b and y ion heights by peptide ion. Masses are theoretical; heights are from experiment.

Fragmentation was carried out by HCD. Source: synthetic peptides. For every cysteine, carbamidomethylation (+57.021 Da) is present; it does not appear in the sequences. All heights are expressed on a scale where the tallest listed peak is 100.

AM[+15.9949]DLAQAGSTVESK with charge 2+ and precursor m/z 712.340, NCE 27
BEGIN PEAKS
147.1128(5) y1
219.0798(47) b2
234.1448(25) y2
334.1067(100) b3
363.1874(21) y3
447.1908(46) b4
462.2558(10) y4
518.2279(33) b5
563.3035(10) y5
646.2865(18) b6
650.3356(12) y6
676.8218(5) y13++
707.3570(75) y7
717.3236(15) b7
774.3451(3) b8
778.3941(81) y8
861.3771(2) b9
906.4527(67) y9
977.4898(99) y10
1061.4932(2) b11
1090.5739(16) y11
1190.5358(2) b12
1205.6008(45) y12
END PEAKS

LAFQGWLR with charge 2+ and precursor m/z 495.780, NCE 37
BEGIN PEAKS
175.1190(42) y1
185.1284(34) b2
288.2030(10) y2
474.2823(8) y3
531.3038(100) y4
659.3624(62) y5
806.4308(80) y6
877.4679(52) y7
END PEAKS

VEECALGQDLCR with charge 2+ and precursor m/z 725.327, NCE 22
BEGIN PEAKS
175.1190(7) y1
229.1183(23) b2
335.1496(10) y2
358.1609(11) b3
448.2337(6) y3
518.1915(7) b4
546.7499(7) y9++
563.2606(19) y4
589.2286(17) b5
611.2712(29) y10++
675.7925(6) y11++
691.3192(14) y5
702.3127(28) b6
748.3406(100) y6
759.3342(5) b7
861.4247(35) y7
887.3928(6) b8
932.4619(23) y8
1002.4197(3) b9
1092.4924(17) y9
1115.5038(3) b10
1221.5350(15) y10
1275.5344(2) b11
END PEAKS

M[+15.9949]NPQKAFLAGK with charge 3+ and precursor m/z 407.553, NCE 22
BEGIN PEAKS
147.1128(6) y1
194.6314(3) y4++
204.1343(7) y2
262.0856(22) b2
268.1656(3) y5++
275.1714(18) y3
303.6841(1) y6++
308.1496(5) b5++
343.6682(6) b6++
367.7316(6) y7++
388.2554(23) y4
417.2024(2) b7++
431.7609(3) y8++
480.2873(100) y9++
487.1969(2) b4
535.3239(21) y5
537.3087(12) y10++
606.3610(11) y6
615.2919(3) b5
686.3290(4) b6
734.4559(6) y7
833.3975(2) b7
END PEAKS

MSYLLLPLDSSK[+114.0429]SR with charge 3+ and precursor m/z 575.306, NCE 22
BEGIN PEAKS
175.1190(2) y1
219.0798(19) b2
262.1510(5) y2
296.1641(2) y4++
339.6801(5) y5++
382.1431(12) b3
397.1936(4) y6++
495.2272(13) b4
502.2620(100) y8++
504.2889(4) y3
558.8040(49) y9++
591.3209(8) y4
608.3112(16) b5
615.3461(26) y10++
671.8881(22) y11++
678.3529(12) y5
721.3953(18) b6
753.4197(34) y12++
793.3799(23) y6
796.9358(27) y13++
818.4481(4) b7
906.4639(5) y7
1003.5167(47) y8
1046.5591(1) b9
1116.6007(4) y9
1229.6848(1) y10
END PEAKS

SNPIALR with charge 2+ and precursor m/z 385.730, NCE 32
BEGIN PEAKS
175.1190(22) y1
202.0822(24) b2
285.1921(43) y5++
288.2030(7) y2
342.2136(5) y6++
359.2401(62) y3
472.3242(45) y4
569.3770(100) y5
END PEAKS

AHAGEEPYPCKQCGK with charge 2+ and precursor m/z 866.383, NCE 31
BEGIN PEAKS
204.1343(5) y2
209.1033(100) b2
280.1404(45) b3
337.1619(9) b4
364.1649(15) y3
466.2045(20) b5
492.2235(5) y4
595.2471(42) b6
692.2998(4) b7
762.3345(31) y13++
764.8190(6) b13++
855.3632(25) b8
877.4019(66) y7
1137.5179(54) y9
1266.5605(5) y10
1452.6246(14) y12
1523.6617(18) y13
END PEAKS

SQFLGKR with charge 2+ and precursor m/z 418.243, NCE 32
BEGIN PEAKS
175.1190(18) y1
216.0979(45) b2
237.1634(4) y4++
303.2139(2) y2
310.6976(8) y5++
360.2354(36) y3
363.1663(8) b3
374.7269(2) y6++
473.3195(39) y4
620.3879(100) y5
748.4464(2) y6
END PEAKS